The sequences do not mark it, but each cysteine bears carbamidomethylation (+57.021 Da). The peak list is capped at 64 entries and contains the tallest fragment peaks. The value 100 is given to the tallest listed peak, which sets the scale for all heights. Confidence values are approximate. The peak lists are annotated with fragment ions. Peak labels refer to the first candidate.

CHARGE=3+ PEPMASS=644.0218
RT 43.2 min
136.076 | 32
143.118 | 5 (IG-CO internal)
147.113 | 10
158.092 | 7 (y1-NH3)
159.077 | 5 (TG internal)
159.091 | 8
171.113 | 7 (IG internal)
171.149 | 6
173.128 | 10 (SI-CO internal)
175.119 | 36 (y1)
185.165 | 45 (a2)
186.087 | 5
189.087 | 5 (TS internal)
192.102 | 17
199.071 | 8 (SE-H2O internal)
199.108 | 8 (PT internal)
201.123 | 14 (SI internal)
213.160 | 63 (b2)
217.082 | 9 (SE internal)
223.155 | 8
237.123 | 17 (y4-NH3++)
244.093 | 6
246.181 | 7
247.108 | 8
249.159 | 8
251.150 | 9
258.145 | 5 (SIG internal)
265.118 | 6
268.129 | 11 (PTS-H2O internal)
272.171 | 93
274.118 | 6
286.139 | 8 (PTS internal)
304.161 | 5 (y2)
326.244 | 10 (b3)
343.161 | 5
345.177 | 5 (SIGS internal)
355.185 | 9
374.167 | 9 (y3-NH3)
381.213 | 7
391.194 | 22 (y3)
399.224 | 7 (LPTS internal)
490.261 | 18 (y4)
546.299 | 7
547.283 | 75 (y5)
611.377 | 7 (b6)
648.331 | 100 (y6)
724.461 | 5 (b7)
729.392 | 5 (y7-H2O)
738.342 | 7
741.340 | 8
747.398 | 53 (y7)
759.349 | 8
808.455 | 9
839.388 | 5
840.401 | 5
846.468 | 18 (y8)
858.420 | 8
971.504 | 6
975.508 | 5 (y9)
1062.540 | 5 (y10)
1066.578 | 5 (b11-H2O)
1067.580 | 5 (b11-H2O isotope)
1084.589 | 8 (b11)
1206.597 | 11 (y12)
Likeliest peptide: LVLPTSIGSSEVVTGVSER (confident, 99%)
Modifications: none
Monoisotopic mass: 1929.0419 Da
Share of listed intensity explained: 67%
Cleavages seen: 14 of 18
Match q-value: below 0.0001
Source protein: 3-dehydroquinate synthase (aroB, B6EM44)
Protein positions: 333-351

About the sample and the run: The sample analysed here came from Aliivibrio salmonicida LFI1238. The sample: strain: LFI1238; medium: minimal medium with 1% beta-chitin as sole carbon source; time: mid-exponential phase. Digestion protease: trypsin. Instrument = Q Exactive; fragmentation = HCD.